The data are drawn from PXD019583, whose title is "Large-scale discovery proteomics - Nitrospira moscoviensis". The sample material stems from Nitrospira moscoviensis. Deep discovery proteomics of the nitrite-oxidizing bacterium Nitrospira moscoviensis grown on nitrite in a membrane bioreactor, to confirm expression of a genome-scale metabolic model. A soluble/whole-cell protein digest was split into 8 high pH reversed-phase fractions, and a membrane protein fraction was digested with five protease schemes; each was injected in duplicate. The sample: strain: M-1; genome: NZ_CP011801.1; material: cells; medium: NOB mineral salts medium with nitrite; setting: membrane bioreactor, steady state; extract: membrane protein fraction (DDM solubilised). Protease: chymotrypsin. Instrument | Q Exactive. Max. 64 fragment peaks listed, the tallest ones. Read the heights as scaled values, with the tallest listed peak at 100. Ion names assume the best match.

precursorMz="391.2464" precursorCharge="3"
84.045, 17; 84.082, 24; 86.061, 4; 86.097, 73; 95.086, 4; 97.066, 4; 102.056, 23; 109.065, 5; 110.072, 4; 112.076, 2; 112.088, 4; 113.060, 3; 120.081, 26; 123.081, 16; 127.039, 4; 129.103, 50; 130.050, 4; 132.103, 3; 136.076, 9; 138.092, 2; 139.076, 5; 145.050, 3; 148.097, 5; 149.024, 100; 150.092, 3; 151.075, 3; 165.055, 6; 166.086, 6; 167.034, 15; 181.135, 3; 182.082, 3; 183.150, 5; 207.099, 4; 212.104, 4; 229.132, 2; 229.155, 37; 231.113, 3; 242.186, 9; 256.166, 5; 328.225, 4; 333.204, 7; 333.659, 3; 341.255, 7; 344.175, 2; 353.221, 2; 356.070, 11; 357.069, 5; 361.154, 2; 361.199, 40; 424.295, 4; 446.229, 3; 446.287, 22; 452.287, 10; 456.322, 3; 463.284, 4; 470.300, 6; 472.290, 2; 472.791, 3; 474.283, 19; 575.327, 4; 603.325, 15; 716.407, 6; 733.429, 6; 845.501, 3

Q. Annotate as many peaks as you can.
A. 84.045 imm(E-H2O); 84.082 imm(K-NH3); 86.097 imm(L/I); 102.056 imm(E); 112.088 imm(R-NH3); 120.081 imm(F); 132.103 y1; 229.132 b4-NH3 2+; 229.155 y2; 328.225 y3; 333.204 a3; 341.255 internal LKV; 344.175 b3-NH3; 361.199 b3; 446.287 a4; 456.322 y4; 463.284 b8-H2O 2+; 470.300 internal ELKV; 472.290 b8 2+; 474.283 b4; 575.327 a5; 603.325 b5; 716.407 b6

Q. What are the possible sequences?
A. RFGLELKVPL, secure

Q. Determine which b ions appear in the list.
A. b3, b4, b5, b6 and b8.

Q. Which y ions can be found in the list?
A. y1, y2, y3 and y4.

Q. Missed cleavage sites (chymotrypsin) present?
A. The missed-cleavage count is 3, with no cut after F2, L4 and L6.

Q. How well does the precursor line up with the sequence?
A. Calculation gives m/z 391.2448, hence an error of +4.2 ppm.